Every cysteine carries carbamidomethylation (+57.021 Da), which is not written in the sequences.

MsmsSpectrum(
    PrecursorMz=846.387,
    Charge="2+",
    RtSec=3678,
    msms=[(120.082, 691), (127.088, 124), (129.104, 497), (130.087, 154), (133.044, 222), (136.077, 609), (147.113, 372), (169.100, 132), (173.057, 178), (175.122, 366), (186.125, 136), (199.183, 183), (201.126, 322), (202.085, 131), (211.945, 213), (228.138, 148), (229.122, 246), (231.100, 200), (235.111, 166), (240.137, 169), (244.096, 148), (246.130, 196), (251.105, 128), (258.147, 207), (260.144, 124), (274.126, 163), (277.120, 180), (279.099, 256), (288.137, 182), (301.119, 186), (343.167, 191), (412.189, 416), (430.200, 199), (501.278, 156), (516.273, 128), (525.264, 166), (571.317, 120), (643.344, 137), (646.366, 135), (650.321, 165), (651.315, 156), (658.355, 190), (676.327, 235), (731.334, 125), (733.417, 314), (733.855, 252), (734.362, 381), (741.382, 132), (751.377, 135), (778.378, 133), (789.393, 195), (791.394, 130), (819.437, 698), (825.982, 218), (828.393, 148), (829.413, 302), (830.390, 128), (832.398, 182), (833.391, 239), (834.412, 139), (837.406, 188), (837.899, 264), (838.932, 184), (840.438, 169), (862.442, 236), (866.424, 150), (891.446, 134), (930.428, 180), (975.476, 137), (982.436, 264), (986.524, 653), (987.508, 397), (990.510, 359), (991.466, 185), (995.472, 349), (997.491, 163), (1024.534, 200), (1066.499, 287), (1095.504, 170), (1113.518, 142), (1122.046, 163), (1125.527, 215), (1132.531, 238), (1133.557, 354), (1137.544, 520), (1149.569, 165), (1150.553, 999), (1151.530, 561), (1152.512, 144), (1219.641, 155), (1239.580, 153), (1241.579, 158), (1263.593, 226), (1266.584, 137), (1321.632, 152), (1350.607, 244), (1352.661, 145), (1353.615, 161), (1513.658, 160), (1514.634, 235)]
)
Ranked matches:
- YDFEAAEDNELTFK (confidence 95%)
Modifications: none | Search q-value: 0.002 | Protein's organism: Homo sapiens | Termini: one end was not made by the enzyme
Peak assignments:
m/z 120.08: immonium F
m/z 129.10: y1-H2O
m/z 130.09: y1-NH3
m/z 136.08: immonium Y
m/z 147.11: y1
m/z 251.11: a2
m/z 279.10: b2
m/z 734.36: y6-NH3
m/z 866.42: y7
m/z 995.47: y8
m/z 1066.50: y9
m/z 1137.54: y10
m/z 1266.58: y11

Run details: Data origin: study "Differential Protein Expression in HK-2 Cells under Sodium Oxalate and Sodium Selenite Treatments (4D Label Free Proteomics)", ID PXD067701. Species of origin: Homo sapiens. Experimental condition: strain: HK-2; material: cells. Proteins were proteolysed with trypsin. The fragmentation method was HCD, and the measurements were made on Q Exactive.